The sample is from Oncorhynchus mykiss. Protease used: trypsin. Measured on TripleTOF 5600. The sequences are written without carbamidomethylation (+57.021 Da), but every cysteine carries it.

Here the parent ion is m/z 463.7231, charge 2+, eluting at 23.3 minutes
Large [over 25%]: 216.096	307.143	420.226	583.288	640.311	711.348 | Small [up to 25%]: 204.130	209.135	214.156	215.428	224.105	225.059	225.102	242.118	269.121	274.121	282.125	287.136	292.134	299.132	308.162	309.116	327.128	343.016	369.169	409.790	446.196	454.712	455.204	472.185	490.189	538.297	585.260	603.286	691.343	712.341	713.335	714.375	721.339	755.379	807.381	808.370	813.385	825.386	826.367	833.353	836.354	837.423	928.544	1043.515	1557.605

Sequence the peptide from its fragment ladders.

Precursor record: m/z 463.7231 | charge 2+ | neutral mass 925.432 Da.

y ions, from the C-terminus, starting at water plus a proton (19.018):
y2 307.143: +288.125 = a gap, perhaps C(+57.02) + K
y3 420.226: +113.083 = L/I
y4 583.288: +163.062 = Y
y5 640.311: +57.023 = G
y6 711.348: +71.037 = A
y7 825.386: +114.038 = N
Delta (MH+ - last y): 101.05 = T

b series, N-terminal end first, starting from the mass of a proton (1.007):
b2 216.096: +215.089 = a gap, perhaps N + T, or Q + S
b3 287.136: +71.040 = A

Together the steps give TNAGYL(288.125 Da), with each open stretch written as its mass. I and L are not distinguished.

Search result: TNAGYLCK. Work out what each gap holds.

288.125 = C(cam)K (calculated 288.126)
Whole peptide: calculated 925.433 Da, measured 925.432.

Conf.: confident
Interpreted peaks:
| m/z | ion |
|---|---|
| 216.096 | b2 |
| 269.121 | b3-H2O |
| 274.121 | internal-LC |
| 287.136 | b3 |
| 307.143 | y2 |
| 327.128 | b4-NH3 |
| 420.226 | y3 |
| 454.712 | p-H2O(2+) |
| 455.204 | p-NH3(2+) |
| 490.189 | b5-NH3 |
| 583.288 | y4 |
| 640.311 | y5 |
| 711.348 | y6 |
| 808.370 | y7-NH3 |
| 825.386 | y7 |